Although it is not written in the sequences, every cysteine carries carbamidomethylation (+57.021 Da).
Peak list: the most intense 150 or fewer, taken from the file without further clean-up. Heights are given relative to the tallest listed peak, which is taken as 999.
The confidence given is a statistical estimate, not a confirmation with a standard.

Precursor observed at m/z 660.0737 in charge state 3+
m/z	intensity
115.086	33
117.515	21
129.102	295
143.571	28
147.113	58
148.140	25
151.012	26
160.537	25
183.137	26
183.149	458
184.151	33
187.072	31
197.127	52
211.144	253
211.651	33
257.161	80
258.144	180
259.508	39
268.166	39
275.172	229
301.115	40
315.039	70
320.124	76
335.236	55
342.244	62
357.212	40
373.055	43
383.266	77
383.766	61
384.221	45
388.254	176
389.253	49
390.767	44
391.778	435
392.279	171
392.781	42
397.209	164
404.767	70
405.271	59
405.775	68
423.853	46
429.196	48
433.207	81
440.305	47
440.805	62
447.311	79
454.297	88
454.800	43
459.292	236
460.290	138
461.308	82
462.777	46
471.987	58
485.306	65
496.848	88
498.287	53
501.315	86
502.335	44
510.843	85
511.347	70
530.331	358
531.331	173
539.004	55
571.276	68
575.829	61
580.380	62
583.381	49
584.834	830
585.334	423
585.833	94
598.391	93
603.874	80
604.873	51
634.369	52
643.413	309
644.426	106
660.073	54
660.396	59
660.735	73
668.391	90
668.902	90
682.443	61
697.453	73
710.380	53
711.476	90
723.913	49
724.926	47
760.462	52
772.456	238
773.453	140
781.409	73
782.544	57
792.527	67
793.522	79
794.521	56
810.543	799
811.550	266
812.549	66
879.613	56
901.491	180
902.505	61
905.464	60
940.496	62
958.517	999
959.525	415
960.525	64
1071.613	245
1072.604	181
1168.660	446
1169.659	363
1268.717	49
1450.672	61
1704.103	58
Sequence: KVEKLIVPLGEELAAIQK
Probability: 99%
Elemental formula: C91H160N22O26; Monoisotopic mass: 1977.1874 Da; Mass error: +6.0 ppm; Share of listed intensity explained: 69%; Protein's organism: Homo sapiens; Order not fixed by the main ion series: K1-E3
Ion assignments:
129.102 → y1-H2O+
147.113 → y1+
187.072 → int GE
197.127 → int VP
211.144 → b2-NH3+
257.161 → y2-H2O+
258.144 → y2-NH3+
268.166 → int PLG
275.172 → y2+
357.212 → b3+
384.221 → int AAIQ
388.254 → y3+
389.253 → y3+ M+1
397.209 → int PLGE
429.196 → int LGEE
454.297 → b8++
454.800 → b8++ M+1
459.292 → y4+
485.306 → b4+
502.335 → b9-NH3++
510.843 → b9++
511.347 → b9++ M+1
530.331 → y5+
531.331 → y5+ M+1
575.829 → y11-H2O++
580.380 → b5-H2O+
584.834 → y11++
585.334 → y11++ M+1
585.833 → y11++ M+2
598.391 → b5+
603.874 → b11++
634.369 → y12++
643.413 → y6+
660.073 → parent+++
668.391 → b12++
711.476 → b6+
760.462 → b14++
772.456 → y7+
773.453 → y7+ M+1
782.544 → a7+
792.527 → b7-H2O+
793.522 → b7-NH3+
794.521 → b7-NH3+ M+1
810.543 → b7+
811.550 → b7+ M+1
812.549 → b7+ M+2
901.491 → y8+
940.496 → y9-H2O+
958.517 → y9+
959.525 → y9+ M+1
960.525 → y9+ M+2
1071.613 → y10+
1168.660 → y11+
1169.659 → y11+ M+1

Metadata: The sample is from Homo sapiens. The proteins were cleaved with trypsin. The experiment used HCD for fragmentation.